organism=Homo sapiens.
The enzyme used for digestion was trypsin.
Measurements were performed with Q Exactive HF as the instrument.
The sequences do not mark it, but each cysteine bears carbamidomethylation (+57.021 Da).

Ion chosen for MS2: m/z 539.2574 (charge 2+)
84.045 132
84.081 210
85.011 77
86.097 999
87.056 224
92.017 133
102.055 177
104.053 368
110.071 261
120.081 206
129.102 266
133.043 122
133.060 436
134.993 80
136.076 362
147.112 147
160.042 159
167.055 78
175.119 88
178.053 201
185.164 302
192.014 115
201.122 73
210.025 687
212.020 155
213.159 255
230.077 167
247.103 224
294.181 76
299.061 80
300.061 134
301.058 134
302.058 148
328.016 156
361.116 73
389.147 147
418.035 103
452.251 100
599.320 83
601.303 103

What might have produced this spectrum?
1. LVVECVMNN [98%]

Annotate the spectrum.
[(133.060, "y1"), (247.103, "y2"), (213.159, "b2"), (601.303, "b5"), (230.077, "y2-NH3"), (361.116, "y3-NH3"), (185.164, "a2"), (389.147, "int VEC"), (84.045, "immonium E-H2O"), (86.097, "immonium L/I"), (87.056, "immonium N"), (102.055, "immonium E"), (104.053, "immonium M"), (133.043, "immonium C(cam)")]